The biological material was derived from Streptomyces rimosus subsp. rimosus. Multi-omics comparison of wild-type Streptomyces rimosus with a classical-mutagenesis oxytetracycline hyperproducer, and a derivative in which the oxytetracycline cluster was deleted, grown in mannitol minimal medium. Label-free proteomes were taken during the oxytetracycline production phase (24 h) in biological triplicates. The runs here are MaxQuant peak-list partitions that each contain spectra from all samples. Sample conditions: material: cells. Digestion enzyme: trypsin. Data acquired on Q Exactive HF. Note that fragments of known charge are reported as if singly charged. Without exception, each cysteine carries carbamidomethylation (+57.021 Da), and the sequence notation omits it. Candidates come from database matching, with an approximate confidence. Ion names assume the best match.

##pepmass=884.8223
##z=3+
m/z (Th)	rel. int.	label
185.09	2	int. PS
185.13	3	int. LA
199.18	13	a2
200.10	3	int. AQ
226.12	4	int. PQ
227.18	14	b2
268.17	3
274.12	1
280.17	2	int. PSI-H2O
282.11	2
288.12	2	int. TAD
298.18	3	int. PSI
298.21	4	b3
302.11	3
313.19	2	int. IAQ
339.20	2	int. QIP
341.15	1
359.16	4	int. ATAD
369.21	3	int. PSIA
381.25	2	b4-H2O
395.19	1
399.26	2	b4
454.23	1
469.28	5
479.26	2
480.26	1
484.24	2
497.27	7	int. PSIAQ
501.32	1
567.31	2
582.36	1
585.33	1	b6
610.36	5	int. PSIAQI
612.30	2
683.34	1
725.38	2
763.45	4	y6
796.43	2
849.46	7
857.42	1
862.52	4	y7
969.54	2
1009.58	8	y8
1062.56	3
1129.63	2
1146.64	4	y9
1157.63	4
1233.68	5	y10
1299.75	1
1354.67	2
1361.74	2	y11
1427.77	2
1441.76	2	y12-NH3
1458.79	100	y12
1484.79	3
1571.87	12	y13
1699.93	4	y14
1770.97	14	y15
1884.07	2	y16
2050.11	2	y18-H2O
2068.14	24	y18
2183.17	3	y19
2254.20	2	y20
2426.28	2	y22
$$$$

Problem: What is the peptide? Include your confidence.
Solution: LLATADPSIAQIPQSHFVYVNVLR
Confidence: 99%

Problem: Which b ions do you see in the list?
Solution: b2, b3, b4 and b6.

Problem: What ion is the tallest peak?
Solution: m/z 1458.79 is labelled y12, which refers to the last 12 residues (PQSHFVYVNVLR), charge 1+.

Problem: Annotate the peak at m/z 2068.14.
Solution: The peak at m/z 2068.14 is assigned to y18, which represents the last 18 residues (PSIAQIPQSHFVYVNVLR), charge 1+.

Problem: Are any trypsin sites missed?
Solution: It has none.